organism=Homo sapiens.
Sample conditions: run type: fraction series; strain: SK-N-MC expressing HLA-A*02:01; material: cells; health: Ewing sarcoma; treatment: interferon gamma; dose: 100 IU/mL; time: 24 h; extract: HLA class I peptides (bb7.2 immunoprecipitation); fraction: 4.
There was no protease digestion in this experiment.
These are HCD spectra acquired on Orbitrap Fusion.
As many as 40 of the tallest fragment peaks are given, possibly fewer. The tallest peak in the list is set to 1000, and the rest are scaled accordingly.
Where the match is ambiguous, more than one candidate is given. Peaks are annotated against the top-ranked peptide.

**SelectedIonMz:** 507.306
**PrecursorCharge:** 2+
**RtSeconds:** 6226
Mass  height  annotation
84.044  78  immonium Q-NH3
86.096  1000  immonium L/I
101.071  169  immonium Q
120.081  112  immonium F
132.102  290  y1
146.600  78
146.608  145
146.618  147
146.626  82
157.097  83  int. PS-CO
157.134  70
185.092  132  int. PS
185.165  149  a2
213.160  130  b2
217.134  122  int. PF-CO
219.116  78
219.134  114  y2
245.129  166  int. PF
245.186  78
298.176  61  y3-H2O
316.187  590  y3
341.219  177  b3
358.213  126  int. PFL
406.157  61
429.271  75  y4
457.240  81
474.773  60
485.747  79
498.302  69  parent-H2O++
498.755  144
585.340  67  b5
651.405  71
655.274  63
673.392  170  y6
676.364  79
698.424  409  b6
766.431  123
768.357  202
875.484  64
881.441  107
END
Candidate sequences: {"VLQPFLPSI": 0.99}
PTMs: none
Calculated mass: 1012.5957 Da
Intensity explained: 70%
Protein match: Importin-9 (IPO9, Q96P70)
Protein's organism: Homo sapiens
Order not fixed by the main ion series: V1-L2, P4-F5